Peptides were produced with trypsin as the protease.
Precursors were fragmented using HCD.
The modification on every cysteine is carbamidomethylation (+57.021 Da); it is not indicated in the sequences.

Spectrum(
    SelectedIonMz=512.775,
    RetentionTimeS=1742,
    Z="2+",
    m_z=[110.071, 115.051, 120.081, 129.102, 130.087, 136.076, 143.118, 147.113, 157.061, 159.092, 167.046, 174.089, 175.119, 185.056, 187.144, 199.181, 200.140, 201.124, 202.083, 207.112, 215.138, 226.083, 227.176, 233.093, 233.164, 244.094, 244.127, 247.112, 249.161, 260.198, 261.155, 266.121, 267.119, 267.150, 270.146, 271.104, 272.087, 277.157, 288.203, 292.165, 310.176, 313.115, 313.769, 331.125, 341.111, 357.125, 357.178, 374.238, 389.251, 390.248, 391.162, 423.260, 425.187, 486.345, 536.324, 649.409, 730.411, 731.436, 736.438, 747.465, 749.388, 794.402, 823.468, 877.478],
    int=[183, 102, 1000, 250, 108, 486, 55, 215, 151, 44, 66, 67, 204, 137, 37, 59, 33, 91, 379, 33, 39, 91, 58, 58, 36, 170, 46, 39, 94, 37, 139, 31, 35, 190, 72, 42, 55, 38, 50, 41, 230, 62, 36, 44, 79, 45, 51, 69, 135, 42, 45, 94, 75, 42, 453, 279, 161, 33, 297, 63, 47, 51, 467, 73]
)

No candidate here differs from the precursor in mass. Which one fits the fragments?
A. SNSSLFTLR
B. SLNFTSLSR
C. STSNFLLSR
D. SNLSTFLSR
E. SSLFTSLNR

SNSSLFTLR, labeled A. Match counts for b and y ions: 8 for A, 2 for B, 1 for C, 3 for D and 1 for E.

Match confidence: confident
Peaks accounted for:
175.119	y1 +R
288.203	y2 +L
389.251	y3 +T
536.324	y4 +F
649.409	y5 +L
736.438	y6 +S
823.468	y7 +S
202.083	b2 +SN
185.056	b2-NH3
271.104	b3-H2O
272.087	b3-NH3
174.089	a2
187.144	TL-CO internal
201.124	SL internal
215.138	TL internal
120.081	Imm-F